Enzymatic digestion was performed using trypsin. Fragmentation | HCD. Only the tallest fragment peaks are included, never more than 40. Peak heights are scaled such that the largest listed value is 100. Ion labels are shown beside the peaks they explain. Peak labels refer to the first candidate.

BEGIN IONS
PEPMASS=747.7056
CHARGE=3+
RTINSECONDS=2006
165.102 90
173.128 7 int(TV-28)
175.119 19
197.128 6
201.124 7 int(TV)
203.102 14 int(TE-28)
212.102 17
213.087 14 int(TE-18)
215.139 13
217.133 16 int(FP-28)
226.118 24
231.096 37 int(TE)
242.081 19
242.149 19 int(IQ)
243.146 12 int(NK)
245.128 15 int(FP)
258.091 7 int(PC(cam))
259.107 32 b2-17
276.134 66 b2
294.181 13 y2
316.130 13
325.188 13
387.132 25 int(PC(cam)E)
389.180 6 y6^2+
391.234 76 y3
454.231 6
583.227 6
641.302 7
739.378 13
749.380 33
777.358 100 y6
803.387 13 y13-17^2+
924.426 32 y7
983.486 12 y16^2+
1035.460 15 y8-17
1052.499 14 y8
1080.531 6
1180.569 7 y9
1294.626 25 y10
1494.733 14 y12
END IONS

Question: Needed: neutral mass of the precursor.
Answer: From (m/z − 1.00728) × 3 we get 2240.095 Da.

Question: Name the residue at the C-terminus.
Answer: Lysine (K)

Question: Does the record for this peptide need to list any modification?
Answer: Yes, carbamidomethylation on C14.

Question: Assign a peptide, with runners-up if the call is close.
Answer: FQTEIQTVNKQFPC(cam)EPFK
Probability correct: 99%

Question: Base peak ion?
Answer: m/z 777.358, ion y6, the last 6 residues (PCEPFK), charge 1+.

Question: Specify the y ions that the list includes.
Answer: y2, y3, y6, y7, y8, y9, y10, y12 and y16.

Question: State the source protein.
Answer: Aspartate--tRNA ligase, cytoplasmic (DARS1, P14868), residues 321 to 338.

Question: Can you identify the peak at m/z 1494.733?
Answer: Peak at m/z 1494.733, assigned y12: the last 12 residues (TVNKQFPCEPFK), charge 1+.